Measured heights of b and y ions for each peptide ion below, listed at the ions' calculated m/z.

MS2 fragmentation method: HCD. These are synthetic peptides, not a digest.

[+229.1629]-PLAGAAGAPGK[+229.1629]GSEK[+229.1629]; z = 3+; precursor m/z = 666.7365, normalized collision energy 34
* 327.22|3 b1
* 376.28|40 y1
* 440.31|34 b2
* 503.82|6 y5²⁺
* 505.32|5 y2
* 511.34|35 b3
* 532.33|2 y6²⁺
* 568.37|12 b4
* 580.86|100 y7²⁺
* 592.35|6 y3
* 616.37|13 y8²⁺
* 639.40|26 b5
* 644.88|31 y9²⁺
* 649.37|24 y4
* 675.42|18 b11²⁺
* 680.40|25 y10²⁺
* 703.93|6 b12²⁺
* 710.44|17 b6
* 715.92|12 y11²⁺
* 744.43|58 y12²⁺
* 747.45|4 b13²⁺
* 767.46|16 b7
* 779.95|45 y13²⁺
* 811.97|11 b14²⁺
* 836.49|8 y14²⁺
* 838.50|31 b8
* 1063.65|3 y6
* 1160.70|13 y7
* 1288.76|4 y9

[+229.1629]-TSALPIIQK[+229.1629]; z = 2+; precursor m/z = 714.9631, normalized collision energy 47
* 331.22|29 b1
* 376.28|34 y1
* 418.25|83 b2
* 489.29|100 b3
* 504.33|28 y2
* 602.37|51 b4
* 617.42|19 y3
* 699.42|7 b5
* 730.50|3 y4
* 812.51|5 b6
* 827.56|12 y5
* 925.59|1 b7
* 940.64|1 y6

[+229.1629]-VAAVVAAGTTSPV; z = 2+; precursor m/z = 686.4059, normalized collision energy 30
* 215.14|100 y2
* 302.17|15 y3
* 329.24|13 b1
* 400.28|1 b2
* 403.22|1 y4
* 471.31|5 b3
* 570.38|13 b4
* 669.45|26 b5
* 740.49|23 b6
* 811.52|19 b7
* 868.55|11 b8
* 969.59|10 b9
* 1070.64|2 b10
* 1157.67|4 b11

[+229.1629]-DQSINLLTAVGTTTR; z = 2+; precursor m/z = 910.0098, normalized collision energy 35
* 175.12|44 y1
* 276.17|6 y2
* 345.20|100 b1
* 377.21|6 y3
* 473.26|44 b2
* 478.26|6 y4
* 535.28|25 y5
* 560.29|62 b3
* 634.35|12 y6
* 673.37|31 b4
* 705.39|12 y7
* 787.41|62 b5
* 806.44|31 y8
* 900.50|44 b6
* 919.52|25 y9
* 1013.58|25 b7
* 1032.60|12 y10
* 1114.63|12 b8
* 1146.65|25 y11
* 1185.67|6 b9
* 1259.73|6 y12
* 1284.74|6 b10
* 1346.76|12 y13
* 1474.82|19 y14

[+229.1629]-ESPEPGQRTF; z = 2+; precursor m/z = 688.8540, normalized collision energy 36
* 166.09|3 y1
* 267.13|6 y2
* 359.21|6 b1
* 423.24|5 y3
* 446.24|57 b2
* 543.30|6 b3
* 551.29|2 y4
* 555.79|16 b8²⁺
* 606.31|4 b9²⁺
* 608.32|2 y5
* 672.34|100 b4
* 705.37|92 y6
* 826.41|12 b6
* 834.41|3 y7
* 931.46|57 y8
* 954.47|12 b7
* 1018.50|7 y9

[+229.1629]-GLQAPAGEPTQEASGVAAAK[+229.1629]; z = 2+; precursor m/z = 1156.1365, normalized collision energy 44
* 287.19|43 b1
* 376.28|26 y1
* 400.28|55 b2
* 447.31|21 y2
* 518.35|17 y3
* 528.33|100 b3
* 589.39|17 y4
* 599.37|40 b4
* 688.46|3 y5
* 696.42|5 b5
* 745.48|6 y6
* 767.46|9 b6
* 824.48|9 b7
* 832.51|7 y7
* 903.55|6 y8
* 953.53|18 b8
* 1032.59|3 y9
* 1151.63|1 b10
* 1160.65|1 y10
* 1279.68|1 b11
* 1358.75|2 y12

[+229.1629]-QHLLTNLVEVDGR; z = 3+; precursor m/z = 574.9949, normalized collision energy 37
* 175.12|6 y1
* 232.14|63 y2
* 248.15|31 b2²⁺
* 304.69|47 b3²⁺
* 347.17|7 y3
* 358.23|19 b1
* 361.23|20 b4²⁺
* 411.76|10 b5²⁺
* 446.24|15 y4
* 468.78|23 b6²⁺
* 495.29|100 b2
* 525.32|11 b7²⁺
* 574.85|4 b8²⁺
* 575.28|38 y5
* 608.37|31 b3
* 674.35|37 y6
* 721.46|9 b4
* 787.43|12 y7
* 822.50|2 b5
* 901.47|12 y8
* 936.55|4 b6
* 1002.52|14 y9
* 1115.61|4 y10

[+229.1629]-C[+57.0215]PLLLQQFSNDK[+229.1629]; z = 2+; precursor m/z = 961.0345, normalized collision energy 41
* 376.28|88 y1
* 390.20|100 b1
* 487.25|19 b2
* 491.30|12 y2
* 600.34|62 b3
* 605.35|13 y3
* 692.38|20 y4
* 713.42|48 b4
* 826.51|17 b5
* 839.45|15 y5
* 954.56|9 b6
* 967.50|9 y6
* 1082.62|4 b7
* 1095.56|7 y7
* 1208.65|6 y8
* 1321.73|3 y9
* 1531.87|2 y11
* 1545.79|1 b11

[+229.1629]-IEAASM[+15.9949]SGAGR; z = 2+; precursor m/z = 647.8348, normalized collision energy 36
* 175.12|59 y1
* 343.25|100 b1
* 360.20|30 y4
* 412.19|5 y9²⁺
* 447.23|34 y5
* 472.30|92 b2
* 543.33|47 b3
* 614.37|66 b4
* 681.30|8 y7
* 701.40|53 b5
* 752.34|5 y8
* 823.37|9 y9
* 952.42|36 y10
* 992.49|7 b8
* 1063.53|8 b9
* 1120.55|7 b10

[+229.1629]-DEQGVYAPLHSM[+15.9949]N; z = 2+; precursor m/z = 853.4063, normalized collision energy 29
* 133.06|2 y1
* 280.10|5 y2
* 345.20|27 b1
* 367.13|11 y3
* 474.24|21 b2
* 504.19|34 y4
* 602.30|12 b3
* 617.27|3 y5
* 659.32|22 b4
* 670.35|36 b10²⁺
* 713.86|37 b11²⁺
* 714.32|33 y6
* 758.39|61 b5
* 785.36|6 y7
* 787.38|11 b12²⁺
* 921.45|60 b6
* 992.49|100 b7
* 1089.54|8 b8
* 1202.63|52 b9
* 1339.68|3 b10
* 1361.62|1 y12